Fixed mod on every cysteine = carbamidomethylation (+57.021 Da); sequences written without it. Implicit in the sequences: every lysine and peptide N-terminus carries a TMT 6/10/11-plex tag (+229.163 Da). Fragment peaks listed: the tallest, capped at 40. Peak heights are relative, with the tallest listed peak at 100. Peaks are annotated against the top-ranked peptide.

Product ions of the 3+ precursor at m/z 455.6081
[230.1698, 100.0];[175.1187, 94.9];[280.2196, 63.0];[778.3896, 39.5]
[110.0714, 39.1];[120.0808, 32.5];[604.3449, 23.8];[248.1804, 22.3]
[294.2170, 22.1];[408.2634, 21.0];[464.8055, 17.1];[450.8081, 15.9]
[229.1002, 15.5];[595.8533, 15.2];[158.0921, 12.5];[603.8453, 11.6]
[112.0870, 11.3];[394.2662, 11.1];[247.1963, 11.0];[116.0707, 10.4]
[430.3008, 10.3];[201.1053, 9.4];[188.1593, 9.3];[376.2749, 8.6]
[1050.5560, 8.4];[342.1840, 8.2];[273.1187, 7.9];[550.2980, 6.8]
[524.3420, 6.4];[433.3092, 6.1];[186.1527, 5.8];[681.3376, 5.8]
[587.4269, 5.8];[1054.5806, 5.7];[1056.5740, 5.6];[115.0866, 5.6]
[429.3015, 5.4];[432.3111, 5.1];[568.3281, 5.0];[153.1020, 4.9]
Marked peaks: y1+ +R (175.1187) | y4+ +LFD (550.2980) | y5+ +M (681.3376) | y6+ +P (778.3896) | b1+ +K (587.4269) | b1++ (294.2170) | b3++ +PM (408.2634) | b4++ +L (464.8055) | b6++ +FD (595.8533) | y1-NH3+ (158.0921) | y2-NH3+ (273.1187) | PML internal (342.1840) | imm(R-NH3) (112.0870) | imm(F) (120.0808) | intact tag (230.1698)
Call: KPMLFDR
Assignment confidence: 99%
Mass error: -2.0 ppm
Intensity explained: 55%
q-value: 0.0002
Protein's organism: Mus musculus
Neutral mass: 1363.802 Da

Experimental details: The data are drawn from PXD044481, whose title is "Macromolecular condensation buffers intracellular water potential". Sample species: Mus musculus. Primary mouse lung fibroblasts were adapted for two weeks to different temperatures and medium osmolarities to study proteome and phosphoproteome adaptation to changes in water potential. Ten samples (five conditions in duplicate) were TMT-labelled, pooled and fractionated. Experimental condition: material: primary lung fibroblasts; tmt channels: control, hypoosmotic, hyperosmotic, low temperature, high temperature (duplicates) mixed in one run. Enzyme: trypsin. Measured on Q Exactive (HCD).